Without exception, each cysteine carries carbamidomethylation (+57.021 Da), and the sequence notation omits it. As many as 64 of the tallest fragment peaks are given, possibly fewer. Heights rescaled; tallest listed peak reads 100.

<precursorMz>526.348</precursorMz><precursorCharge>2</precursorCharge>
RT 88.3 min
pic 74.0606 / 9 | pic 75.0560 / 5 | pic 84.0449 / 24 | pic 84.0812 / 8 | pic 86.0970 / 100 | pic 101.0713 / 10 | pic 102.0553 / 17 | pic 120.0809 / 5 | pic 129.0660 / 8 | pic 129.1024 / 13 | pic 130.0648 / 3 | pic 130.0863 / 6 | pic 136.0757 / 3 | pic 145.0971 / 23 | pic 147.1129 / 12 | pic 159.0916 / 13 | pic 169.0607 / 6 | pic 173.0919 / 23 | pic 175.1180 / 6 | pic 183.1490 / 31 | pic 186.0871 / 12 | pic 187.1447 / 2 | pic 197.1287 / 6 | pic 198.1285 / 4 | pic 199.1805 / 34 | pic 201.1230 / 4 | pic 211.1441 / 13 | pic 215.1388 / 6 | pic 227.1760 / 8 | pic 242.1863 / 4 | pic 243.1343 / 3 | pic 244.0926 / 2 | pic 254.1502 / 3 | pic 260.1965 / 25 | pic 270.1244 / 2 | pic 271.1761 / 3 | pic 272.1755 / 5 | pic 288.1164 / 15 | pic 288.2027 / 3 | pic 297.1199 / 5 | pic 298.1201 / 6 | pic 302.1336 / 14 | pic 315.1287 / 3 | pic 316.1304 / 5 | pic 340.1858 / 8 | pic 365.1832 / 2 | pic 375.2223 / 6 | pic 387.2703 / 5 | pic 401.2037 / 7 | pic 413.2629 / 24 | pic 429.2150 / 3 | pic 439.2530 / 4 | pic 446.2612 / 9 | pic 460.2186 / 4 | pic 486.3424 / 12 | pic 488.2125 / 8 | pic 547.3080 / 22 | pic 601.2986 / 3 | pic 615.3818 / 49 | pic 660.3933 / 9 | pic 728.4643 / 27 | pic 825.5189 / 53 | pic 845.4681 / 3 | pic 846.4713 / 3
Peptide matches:
* IIPLEVVLR | 0.99
Modified residues: none | Calculated monoisotopic mass: 1050.6801 Da | Cleavages seen: 7 of 8 | Protein match: Phosphoribosylaminoimidazole-succinocarboxamide synthase (purC, Q8DWL6) | Residues whose order the peaks leave open: none
Ion assignments:
pic 74.0606 / 9 = ? | pic 75.0560 / 5 = ? | pic 84.0449 / 24 = imm(E-H2O) | pic 84.0812 / 8 = ? | pic 86.0970 / 100 = imm(L/I) | pic 101.0713 / 10 = ? | pic 102.0553 / 17 = imm(E) | pic 120.0809 / 5 = ? | pic 129.0660 / 8 = ? | pic 129.1024 / 13 = ? | pic 130.0648 / 3 = ? | pic 130.0863 / 6 = ? | pic 136.0757 / 3 = ? | pic 145.0971 / 23 = ? | pic 147.1129 / 12 = ? | pic 159.0916 / 13 = ? | pic 169.0607 / 6 = ? | pic 173.0919 / 23 = ? | pic 175.1180 / 6 = y1 | pic 183.1490 / 31 = int IP-CO | pic 186.0871 / 12 = ? | pic 187.1447 / 2 = ? | pic 197.1287 / 6 = ? | pic 198.1285 / 4 = ? | pic 199.1805 / 34 = a2 | pic 201.1230 / 4 = ? | pic 211.1441 / 13 = int IP | pic 215.1388 / 6 = int LE-CO | pic 227.1760 / 8 = b2 | pic 242.1863 / 4 = ? | pic 243.1343 / 3 = int LE | pic 244.0926 / 2 = ? | pic 254.1502 / 3 = ? | pic 260.1965 / 25 = ? | pic 270.1244 / 2 = ? | pic 271.1761 / 3 = y2-NH3 | pic 272.1755 / 5 = ? | pic 288.1164 / 15 = ? | pic 288.2027 / 3 = y2 | pic 297.1199 / 5 = ? | pic 298.1201 / 6 = ? | pic 302.1336 / 14 = ? | pic 315.1287 / 3 = ? | pic 316.1304 / 5 = ? | pic 340.1858 / 8 = int PLE | pic 365.1832 / 2 = ? | pic 375.2223 / 6 = ? | pic 387.2703 / 5 = y3 | pic 401.2037 / 7 = ? | pic 413.2629 / 24 = y7++ | pic 429.2150 / 3 = ? | pic 439.2530 / 4 = int PLEV | pic 446.2612 / 9 = ? | pic 460.2186 / 4 = ? | pic 486.3424 / 12 = y4 | pic 488.2125 / 8 = ? | pic 547.3080 / 22 = ? | pic 601.2986 / 3 = ? | pic 615.3818 / 49 = y5 | pic 660.3933 / 9 = ? | pic 728.4643 / 27 = y6 | pic 825.5189 / 53 = y7 | pic 845.4681 / 3 = ? | pic 846.4713 / 3 = ?
Another precursor seems to contribute: TAEWIEGQITADLK, 3+, precursor 525.61. Ions: y1 147.11, b2 173.09, y2 260.20, b3 302.13, y3 375.22, y4 446.26, b4 488.21, y5 547.31, b5 601.30, y6 660.39, y8 845.47

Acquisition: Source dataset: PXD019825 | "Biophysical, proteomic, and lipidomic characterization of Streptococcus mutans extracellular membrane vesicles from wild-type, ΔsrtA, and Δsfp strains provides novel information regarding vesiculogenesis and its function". Sample source (organism): Streptococcus mutans serotype C. The sample: material: cytoplasmic membrane; medium: Terleckyj defined medium; genotype: sfp deletion. Digestion: trypsin. The data come from Q Exactive HF.